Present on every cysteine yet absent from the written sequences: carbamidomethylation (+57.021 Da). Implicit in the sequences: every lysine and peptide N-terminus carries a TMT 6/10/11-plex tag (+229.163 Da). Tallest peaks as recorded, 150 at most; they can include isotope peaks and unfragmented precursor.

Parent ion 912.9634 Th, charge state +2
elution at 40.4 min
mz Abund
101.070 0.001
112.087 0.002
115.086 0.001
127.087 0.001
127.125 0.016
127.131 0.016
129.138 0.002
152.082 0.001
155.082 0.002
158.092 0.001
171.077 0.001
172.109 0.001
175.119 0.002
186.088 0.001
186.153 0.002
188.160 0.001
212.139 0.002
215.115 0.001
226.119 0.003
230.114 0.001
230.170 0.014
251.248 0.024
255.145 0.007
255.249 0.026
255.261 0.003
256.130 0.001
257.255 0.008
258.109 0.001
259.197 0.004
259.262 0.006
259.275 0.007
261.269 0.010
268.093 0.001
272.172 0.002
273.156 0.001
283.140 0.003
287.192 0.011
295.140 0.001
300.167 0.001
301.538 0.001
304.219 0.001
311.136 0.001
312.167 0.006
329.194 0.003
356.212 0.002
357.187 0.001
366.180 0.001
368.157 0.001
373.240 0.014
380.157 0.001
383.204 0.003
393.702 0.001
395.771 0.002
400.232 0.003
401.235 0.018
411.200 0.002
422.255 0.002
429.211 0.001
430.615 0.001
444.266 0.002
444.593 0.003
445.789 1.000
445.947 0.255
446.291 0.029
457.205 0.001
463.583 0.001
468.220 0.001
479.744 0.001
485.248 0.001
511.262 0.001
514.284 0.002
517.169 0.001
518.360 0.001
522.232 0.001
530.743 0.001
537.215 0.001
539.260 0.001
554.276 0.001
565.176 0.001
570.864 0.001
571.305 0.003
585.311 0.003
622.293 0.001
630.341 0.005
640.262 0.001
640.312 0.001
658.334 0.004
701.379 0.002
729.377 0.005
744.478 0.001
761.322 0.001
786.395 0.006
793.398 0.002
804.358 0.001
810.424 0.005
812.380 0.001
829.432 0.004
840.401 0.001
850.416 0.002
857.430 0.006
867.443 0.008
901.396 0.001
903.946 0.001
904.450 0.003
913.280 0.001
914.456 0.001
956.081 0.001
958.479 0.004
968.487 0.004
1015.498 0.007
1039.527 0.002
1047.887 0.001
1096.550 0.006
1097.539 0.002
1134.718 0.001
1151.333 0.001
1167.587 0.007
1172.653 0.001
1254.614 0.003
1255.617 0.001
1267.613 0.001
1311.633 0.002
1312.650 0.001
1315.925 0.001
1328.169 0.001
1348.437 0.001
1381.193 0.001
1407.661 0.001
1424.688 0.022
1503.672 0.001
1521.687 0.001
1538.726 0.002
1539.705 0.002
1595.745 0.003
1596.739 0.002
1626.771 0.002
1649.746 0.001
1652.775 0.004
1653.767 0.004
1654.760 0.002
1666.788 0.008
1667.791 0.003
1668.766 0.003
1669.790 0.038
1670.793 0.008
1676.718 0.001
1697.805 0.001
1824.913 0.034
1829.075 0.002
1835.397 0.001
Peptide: GNP[Oxidation]GSAGATGPQGQAGPR
ID confidence: 0.30
Also possible: n/a
Observed mass: 1823.912 Da
Annotation: 1824.913 (prec), 1424.688 (y16), 401.235 (b2), 127.131 (tag reporter), 127.125 (tag reporter), 230.170 (intact tag), 373.240 (a2), 287.192 (b1), 867.443 (y9), 255.145 (y2-NH3), 1167.587 (y13), 1015.498 (b10), 312.167 (y3-NH3), 857.430 (b8), 786.395 (b7), 1096.550 (y12), 810.424 (y8), 729.377 (b6), 630.341 (a5), 968.487 (y10), 259.197 (a1), 658.334 (b5), 829.432 (a8), 958.479 (b9), 585.311 (y6), 383.204 (y4-NH3), 571.305 (b4), 329.194 (y3), 904.450 (prec-NH3++), 400.232 (y4), 1254.614 (y14), 272.172 (y2), 112.087 (immonium R-NH3), 701.379 (a6), 850.416 (y9-NH3), 1311.633 (y15), 1538.726 (y17), 175.119 (y1), 1039.527 (y11), 793.398 (y8-NH3), 514.284 (b3), 129.138 (tag reporter), 511.262 (y5-NH3), 1407.661 (b14-H2O), 1521.687 (y17-NH3), 1255.617 (y14 isotope), 840.401 (b8-NH3), 158.092 (y1-NH3), 101.070 (immonium Q), 903.946 (prec-H2O++), 554.276 (b4-NH3)

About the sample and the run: Sample source (organism): Cyprinodon variegatus. Experimental condition: run type: fraction series; material: liver; sex: male; TMT mix: 5 ethinyl estradiol 100 ng/L pools and 5 solvent control (DMSO) pools; time: 7 days exposure. The proteins had been digested by trypsin. The spectra were recorded on LTQ Orbitrap Elite.